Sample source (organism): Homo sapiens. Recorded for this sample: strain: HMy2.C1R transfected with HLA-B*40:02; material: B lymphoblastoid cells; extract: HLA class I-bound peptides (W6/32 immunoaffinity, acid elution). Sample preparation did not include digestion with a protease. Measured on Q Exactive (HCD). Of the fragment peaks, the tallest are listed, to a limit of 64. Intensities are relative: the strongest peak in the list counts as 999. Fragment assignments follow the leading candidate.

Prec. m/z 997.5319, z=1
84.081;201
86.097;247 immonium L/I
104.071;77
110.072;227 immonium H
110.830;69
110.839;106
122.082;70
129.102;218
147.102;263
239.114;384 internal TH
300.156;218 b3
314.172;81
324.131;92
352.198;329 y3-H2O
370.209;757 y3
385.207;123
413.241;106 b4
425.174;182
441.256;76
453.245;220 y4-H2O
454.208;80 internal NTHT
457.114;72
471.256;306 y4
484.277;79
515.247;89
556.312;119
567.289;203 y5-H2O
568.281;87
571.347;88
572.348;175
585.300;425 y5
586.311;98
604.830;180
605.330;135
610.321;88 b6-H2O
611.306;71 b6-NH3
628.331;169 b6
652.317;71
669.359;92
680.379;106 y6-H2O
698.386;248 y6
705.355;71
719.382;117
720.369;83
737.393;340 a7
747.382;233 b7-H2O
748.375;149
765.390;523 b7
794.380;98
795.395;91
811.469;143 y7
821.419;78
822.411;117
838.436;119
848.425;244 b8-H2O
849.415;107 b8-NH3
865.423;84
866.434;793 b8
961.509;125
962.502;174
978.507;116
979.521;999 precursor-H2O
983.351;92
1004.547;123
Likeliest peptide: GEIINTHTL
Reliability: confident
Elemental formula: C43H72N12O15
Calculated mass: 996.5240 Da
Mass error: +0.6 ppm
Intensity explained: 63%
Bonds covered: 7 of 8
Neutral mass: 996.525 Da